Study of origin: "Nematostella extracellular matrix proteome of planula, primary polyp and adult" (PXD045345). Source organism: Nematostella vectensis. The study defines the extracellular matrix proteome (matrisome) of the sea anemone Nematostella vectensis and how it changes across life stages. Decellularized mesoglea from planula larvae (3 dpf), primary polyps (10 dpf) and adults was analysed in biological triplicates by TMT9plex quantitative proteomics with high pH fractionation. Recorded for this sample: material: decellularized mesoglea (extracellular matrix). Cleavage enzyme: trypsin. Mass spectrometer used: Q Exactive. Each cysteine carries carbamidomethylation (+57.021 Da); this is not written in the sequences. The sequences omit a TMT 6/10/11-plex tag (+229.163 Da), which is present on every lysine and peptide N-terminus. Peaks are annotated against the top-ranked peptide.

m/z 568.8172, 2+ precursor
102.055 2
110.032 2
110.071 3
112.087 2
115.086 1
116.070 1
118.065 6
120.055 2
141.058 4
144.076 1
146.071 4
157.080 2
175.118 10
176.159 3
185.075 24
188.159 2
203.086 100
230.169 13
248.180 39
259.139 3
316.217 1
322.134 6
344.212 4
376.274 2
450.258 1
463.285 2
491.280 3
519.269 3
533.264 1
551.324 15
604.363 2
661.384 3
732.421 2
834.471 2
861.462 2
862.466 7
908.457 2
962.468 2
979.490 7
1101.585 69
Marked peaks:
| m/z | ion |
|---|---|
| 175.12 | y1 |
| 533.26 | y5 |
| 344.21 | b1 |
| 491.28 | b2 |
| 604.36 | b3 |
| 661.38 | b4 |
| 732.42 | b5 |
| 861.46 | b6 |
| 259.14 | y2-NH3 |
| 316.22 | a1 |
| 463.29 | a2 |
| 102.06 | immonium E |
| 112.09 | immonium R-NH3 |
| 230.17 | whole tag |
Sequences that fit:
1. NFLGAETR (0.90)
Monoisotopic mass: 1135.6189 Da | Matched intensity: 14% | Bonds covered: 7 of 7 | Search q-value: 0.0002 | Measured neutral mass: 1135.620 Da